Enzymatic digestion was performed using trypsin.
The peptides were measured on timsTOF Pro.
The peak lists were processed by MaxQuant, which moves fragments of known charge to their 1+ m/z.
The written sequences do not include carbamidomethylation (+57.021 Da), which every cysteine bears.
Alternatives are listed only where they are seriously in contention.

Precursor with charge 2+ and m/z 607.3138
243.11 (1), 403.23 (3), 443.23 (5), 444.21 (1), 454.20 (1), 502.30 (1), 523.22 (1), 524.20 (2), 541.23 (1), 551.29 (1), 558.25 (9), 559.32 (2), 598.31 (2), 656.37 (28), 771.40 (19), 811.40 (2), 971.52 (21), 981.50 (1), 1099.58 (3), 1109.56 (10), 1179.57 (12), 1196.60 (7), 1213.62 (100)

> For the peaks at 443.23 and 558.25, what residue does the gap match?
They sit 115.02 apart, and that matches aspartate (D) (residue mass 115.03).

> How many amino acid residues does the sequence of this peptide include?
Residues: 10.

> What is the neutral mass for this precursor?
1212.613 Da, the result of (m/z minus 1.00728) times 2.

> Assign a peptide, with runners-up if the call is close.
NQK(lac)DPGVLDR
Chance of being right: 0.90

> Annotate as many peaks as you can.
b2 (243.11), y3 (403.23), b3 (443.23), int QK(lac)D (444.21), y4 (502.30), b4-NH3 (541.23), b4 (558.25), y5 (559.32), precursor-H2O²⁺ (598.31), y6 (656.37), y7 (771.40), b7 (811.40), y8 (971.52), y9 (1099.58), precursor (1213.62)

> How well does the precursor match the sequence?
The theoretical value, m/z 607.3122, yields a relative error of +2.6 ppm.

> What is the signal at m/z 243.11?
m/z: 243.11 | Ion: b2 | Description: the first 2 residues (NQ), charge 1+

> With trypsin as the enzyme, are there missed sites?
No missed sites.